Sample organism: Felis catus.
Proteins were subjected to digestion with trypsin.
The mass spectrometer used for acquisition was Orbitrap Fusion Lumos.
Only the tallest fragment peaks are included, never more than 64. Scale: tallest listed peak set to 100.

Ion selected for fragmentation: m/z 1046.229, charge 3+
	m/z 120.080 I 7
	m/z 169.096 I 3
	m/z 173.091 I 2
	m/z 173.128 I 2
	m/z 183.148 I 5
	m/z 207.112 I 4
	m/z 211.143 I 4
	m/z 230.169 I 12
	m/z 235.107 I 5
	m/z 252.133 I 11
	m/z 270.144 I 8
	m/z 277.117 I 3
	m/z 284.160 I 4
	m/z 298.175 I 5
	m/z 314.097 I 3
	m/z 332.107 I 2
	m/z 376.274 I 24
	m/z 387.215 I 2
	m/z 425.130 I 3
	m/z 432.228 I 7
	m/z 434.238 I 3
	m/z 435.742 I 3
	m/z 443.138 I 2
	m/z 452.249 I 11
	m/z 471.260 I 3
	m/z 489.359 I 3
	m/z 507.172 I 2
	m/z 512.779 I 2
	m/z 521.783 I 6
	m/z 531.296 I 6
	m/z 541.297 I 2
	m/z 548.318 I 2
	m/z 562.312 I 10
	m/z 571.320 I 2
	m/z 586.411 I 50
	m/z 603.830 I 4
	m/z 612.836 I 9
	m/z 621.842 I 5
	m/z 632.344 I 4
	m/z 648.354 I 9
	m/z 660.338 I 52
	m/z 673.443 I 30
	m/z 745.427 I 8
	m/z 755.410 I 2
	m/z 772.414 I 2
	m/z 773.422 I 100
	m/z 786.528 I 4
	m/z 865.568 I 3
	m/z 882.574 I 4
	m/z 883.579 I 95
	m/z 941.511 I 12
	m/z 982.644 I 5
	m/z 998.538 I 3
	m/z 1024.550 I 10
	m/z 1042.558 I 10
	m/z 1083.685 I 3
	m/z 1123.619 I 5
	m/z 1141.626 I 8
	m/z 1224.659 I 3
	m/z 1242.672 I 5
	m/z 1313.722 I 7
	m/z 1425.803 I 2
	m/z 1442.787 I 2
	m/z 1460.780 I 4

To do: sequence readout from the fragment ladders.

The precursor at m/z 1046.229, charge 3+, has a neutral mass of 3135.665 Da.

The y series is read from the C-terminus and starts from water plus a proton (19.018):
y1 376.274: +357.256 = K(+229.16)
y2 489.359: +113.085 = L/I
y3 586.411: +97.052 = P
y4 673.443: +87.032 = S
y5 786.528: +113.085 = L/I
y6 883.579: +97.051 = P
y7 982.644: +99.065 = V
y8 1083.685: +101.041 = T
y? 1442.787: +359.102 = an open gap
Gap from the last y ion to MH+: 1693.89 = an open gap

Reading the b ions from the N-terminus, with a proton (1.007) as the start:
b2 432.228: +431.221 = a mass that would fit A + M, or D + S, after taking off the terminal +229.16
b3 531.296: +99.068 = V
b4 660.338: +129.042 = E
b5 773.422: +113.084 = L/I
b7 941.511: +168.089 = a mass that would fit A + P
b8 1042.558: +101.047 = T
b9 1141.626: +99.068 = V
b10 1242.672: +101.046 = T
b11 1313.722: +71.050 = A
b12 1460.780: +147.058 = F

Given the precursor mass, the b ion at 1460.780 and the y ion at 1442.787 break bonds that are 234.11 apart: a mass that would fit A + Y, or F + S, or H + P

Partial sequence: <431.221>VEL<168.089>TVTAF<234.11><359.102>TVPLSPLK(tmt). I and L are not distinguished.

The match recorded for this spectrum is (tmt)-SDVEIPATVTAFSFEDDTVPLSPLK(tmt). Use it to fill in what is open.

431.221 Da is (tmt)-SD, whose residues add up to 431.222.
168.089 Da is PA, whose residues add up to 168.090.
234.11 Da is SF, whose residues add up to 234.100.
359.102 Da is EDD, whose residues add up to 359.096.
Whole peptide: calculated 3135.663 Da, measured 3135.665.

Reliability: 0.99
Ions assigned: {"120.080": "imm(F)", "169.096": "PA internal", "173.091": "AT internal", "183.148": "IP-CO internal", "207.112": "FS-CO internal", "211.143": "IP internal", "230.169": "tag ion", "235.107": "FS internal", "252.133": "PAT-H2O internal", "270.144": "PAT internal", "277.117": "FE internal", "298.175": "TVP internal", "314.097": "DDT-H2O internal", "332.107": "DDT internal", "376.274": "y1", "432.228": "b2", "489.359": "y2", "507.172": "FEDD internal", "531.296": "b3", "541.297": "PATVTA internal", "586.411": "y3", "632.344": "a4", "660.338": "b4", "673.443": "y4", "745.427": "a5", "755.410": "b5-H2O", "773.422": "b5", "786.528": "y5", "865.568": "y6-H2O", "883.579": "y6", "941.511": "b7", "982.644": "y7", "1024.550": "b8-H2O", "1042.558": "b8", "1083.685": "y8", "1123.619": "b9-H2O", "1141.626": "b9", "1224.659": "b10-H2O", "1242.672": "b10", "1313.722": "b11", "1442.787": "y11", "1460.780": "b12"}